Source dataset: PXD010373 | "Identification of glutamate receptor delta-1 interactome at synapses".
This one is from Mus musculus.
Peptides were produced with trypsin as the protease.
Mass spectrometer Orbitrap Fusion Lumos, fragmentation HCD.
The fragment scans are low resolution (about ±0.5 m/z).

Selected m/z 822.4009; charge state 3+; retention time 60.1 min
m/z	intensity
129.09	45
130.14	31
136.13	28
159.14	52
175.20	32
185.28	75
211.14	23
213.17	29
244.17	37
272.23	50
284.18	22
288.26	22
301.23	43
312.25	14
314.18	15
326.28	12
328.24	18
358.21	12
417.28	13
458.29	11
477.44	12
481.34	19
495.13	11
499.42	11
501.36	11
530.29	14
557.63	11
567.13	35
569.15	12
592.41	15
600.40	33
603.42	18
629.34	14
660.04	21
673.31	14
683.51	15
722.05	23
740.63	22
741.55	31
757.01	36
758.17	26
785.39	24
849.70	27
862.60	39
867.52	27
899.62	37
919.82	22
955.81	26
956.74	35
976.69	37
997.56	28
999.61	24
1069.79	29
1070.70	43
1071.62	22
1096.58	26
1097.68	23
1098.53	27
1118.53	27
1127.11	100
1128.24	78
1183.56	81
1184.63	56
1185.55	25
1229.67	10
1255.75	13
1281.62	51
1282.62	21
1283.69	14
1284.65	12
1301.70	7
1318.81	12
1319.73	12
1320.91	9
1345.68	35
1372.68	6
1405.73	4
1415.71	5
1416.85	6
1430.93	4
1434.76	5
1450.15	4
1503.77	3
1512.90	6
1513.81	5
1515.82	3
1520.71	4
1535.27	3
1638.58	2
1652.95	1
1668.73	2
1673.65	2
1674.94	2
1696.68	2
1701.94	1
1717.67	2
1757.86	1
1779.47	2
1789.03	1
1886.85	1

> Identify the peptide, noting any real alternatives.
VIDANQREAWVSNDTYWELR
Est. probability: 0.99

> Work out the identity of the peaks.
136.13 [imm(Y)]; 159.14 [imm(W)]; 175.20 [y1]; 185.28 [a2]; 213.17 [b2]; 288.26 [y2]; 328.24 [b3]; 417.28 [y3]; 495.13 [b5-H2O]; 499.42 [b9(2+)]; 592.41 [b10(2+) or y9(2+)]; 603.42 [y4]; 867.52 [y6]; 976.69 [y15(2+)]; 997.56 [b9]; 1069.79 [y17(2+)]; 1096.58 [y8]; 1127.11 [y18(2+)]; 1183.56 [y9 or b10]; 1668.73 [y13]